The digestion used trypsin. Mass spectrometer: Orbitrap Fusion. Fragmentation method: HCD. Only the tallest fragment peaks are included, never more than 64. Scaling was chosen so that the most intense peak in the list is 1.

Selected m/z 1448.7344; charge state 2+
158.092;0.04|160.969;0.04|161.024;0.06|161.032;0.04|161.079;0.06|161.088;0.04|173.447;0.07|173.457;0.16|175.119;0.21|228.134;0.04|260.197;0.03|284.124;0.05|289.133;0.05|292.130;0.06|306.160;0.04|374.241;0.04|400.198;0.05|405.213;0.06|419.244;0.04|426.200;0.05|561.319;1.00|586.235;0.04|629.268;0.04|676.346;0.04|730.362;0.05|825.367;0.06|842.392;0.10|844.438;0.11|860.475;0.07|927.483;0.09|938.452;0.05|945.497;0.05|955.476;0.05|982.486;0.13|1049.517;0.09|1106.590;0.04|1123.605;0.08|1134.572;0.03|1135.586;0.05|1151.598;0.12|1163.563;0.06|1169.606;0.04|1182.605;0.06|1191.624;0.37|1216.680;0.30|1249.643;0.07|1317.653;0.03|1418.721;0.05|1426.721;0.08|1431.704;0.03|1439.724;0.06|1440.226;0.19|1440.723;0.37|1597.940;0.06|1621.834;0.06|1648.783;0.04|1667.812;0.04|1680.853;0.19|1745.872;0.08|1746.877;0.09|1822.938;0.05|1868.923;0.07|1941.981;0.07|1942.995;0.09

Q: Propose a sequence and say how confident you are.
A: {"YVHDNGRLPVPNFSAGGVATPADAALMR": "near certain"}

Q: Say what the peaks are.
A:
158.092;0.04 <y1-17>|160.969;0.04 <?>|161.024;0.06 <?>|161.032;0.04 <?>|161.079;0.06 <?>|161.088;0.04 <?>|173.447;0.07 <?>|173.457;0.16 <?>|175.119;0.21 <y1>|228.134;0.04 <int GVA>|260.197;0.03 <?>|284.124;0.05 <int PAD>|289.133;0.05 <y2-17>|292.130;0.06 <?>|306.160;0.04 <y2>|374.241;0.04 <?>|400.198;0.05 <b3>|405.213;0.06 <?>|419.244;0.04 <y3>|426.200;0.05 <int PADAA>|561.319;1.00 <y5>|586.235;0.04 <?>|629.268;0.04 <b5>|676.346;0.04 <y6>|730.362;0.05 <y7-17>|825.367;0.06 <b7-17>|842.392;0.10 <b7>|844.438;0.11 <y8>|860.475;0.07 <?>|927.483;0.09 <a8>|938.452;0.05 <b8-17>|945.497;0.05 <?>|955.476;0.05 <b8>|982.486;0.13 <?>|1049.517;0.09 <?>|1106.590;0.04 <?>|1123.605;0.08 <a10>|1134.572;0.03 <b10-17>|1135.586;0.05 <?>|1151.598;0.12 <b10>|1163.563;0.06 <?>|1169.606;0.04 <?>|1182.605;0.06 <?>|1191.624;0.37 <y24^2>|1216.680;0.30 <?>|1249.643;0.07 <?>|1317.653;0.03 <y26^2>|1418.721;0.05 <?>|1426.721;0.08 <?>|1431.704;0.03 <?>|1439.724;0.06 <precursor-18^2>|1440.226;0.19 <precursor-17^2>|1440.723;0.37 <precursor-17^2 isotope>|1597.940;0.06 <?>|1621.834;0.06 <?>|1648.783;0.04 <?>|1667.812;0.04 <?>|1680.853;0.19 <?>|1745.872;0.08 <y18>|1746.877;0.09 <y18 isotope>|1822.938;0.05 <?>|1868.923;0.07 <?>|1941.981;0.07 <y20>|1942.995;0.09 <y20 isotope>

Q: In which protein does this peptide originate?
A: Pyridoxal 5'-phosphate synthase subunit PdxS (pdxS, Q8RDP7), residues 186 to 213.

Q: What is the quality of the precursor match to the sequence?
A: The m/z should be 1448.7298 in theory, so the error is +3.2 ppm.

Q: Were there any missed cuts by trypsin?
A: 1 missed: after R7.